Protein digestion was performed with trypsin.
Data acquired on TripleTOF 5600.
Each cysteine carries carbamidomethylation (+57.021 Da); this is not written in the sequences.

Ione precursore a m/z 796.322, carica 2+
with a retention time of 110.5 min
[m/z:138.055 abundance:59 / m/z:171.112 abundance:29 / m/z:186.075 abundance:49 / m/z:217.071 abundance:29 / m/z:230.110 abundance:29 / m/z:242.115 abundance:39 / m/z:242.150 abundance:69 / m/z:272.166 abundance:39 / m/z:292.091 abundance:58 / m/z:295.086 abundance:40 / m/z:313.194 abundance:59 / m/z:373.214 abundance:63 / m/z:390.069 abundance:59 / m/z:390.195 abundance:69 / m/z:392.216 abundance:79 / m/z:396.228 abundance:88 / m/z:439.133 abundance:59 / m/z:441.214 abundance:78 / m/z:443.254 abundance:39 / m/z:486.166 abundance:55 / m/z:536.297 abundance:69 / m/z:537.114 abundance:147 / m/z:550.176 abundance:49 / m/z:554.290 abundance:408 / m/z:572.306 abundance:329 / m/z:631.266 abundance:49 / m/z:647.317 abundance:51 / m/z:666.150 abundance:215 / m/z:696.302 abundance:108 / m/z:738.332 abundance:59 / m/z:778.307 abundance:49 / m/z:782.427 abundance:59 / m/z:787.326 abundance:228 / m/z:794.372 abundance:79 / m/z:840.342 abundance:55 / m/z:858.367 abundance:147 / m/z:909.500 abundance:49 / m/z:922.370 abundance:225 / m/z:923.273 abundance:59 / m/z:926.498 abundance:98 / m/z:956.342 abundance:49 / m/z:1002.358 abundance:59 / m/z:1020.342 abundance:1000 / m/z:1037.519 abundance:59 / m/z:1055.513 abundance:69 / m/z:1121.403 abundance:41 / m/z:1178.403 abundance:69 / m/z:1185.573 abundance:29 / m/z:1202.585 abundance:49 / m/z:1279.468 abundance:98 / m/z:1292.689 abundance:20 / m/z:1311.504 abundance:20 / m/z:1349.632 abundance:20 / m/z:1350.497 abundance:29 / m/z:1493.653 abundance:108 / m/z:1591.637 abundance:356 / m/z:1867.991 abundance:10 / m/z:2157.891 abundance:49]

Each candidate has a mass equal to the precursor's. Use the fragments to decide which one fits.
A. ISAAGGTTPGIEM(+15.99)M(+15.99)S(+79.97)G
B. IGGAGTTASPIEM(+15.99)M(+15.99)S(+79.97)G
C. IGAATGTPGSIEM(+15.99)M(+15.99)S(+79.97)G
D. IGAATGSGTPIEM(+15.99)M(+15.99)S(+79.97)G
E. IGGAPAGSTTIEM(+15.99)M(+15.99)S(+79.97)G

C = IGAATGTPGSIEM(+15.99)M(+15.99)S(+79.97)G.

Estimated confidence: 99%
Labelled peaks:
mz,ion
390.07,y3 +M(+15.99)S(+79.97)G
537.11,y4 +M(+15.99)
666.15,y5 +E
923.27,y8 +GSI
1020.34,y9 +P
1121.40,y10 +T
1178.40,y11 +G
1279.47,y12 +T
1350.50,y13 +A
171.11,b2 +IG
242.15,b3 +A
572.31,b7
926.50,b11
1202.59,b13 +EM(+15.99)
1349.63,b14 +M(+15.99)
292.09,y3-H3PO4
439.13,y4-H3PO4
922.37,y9-H3PO4
956.34,y9-CH4SO
396.23,b5-H2O
554.29,b7-H2O
1037.52,b12-H2O
787.33,precursor-H2O²⁺
1591.64,precursor
242.12,int PGS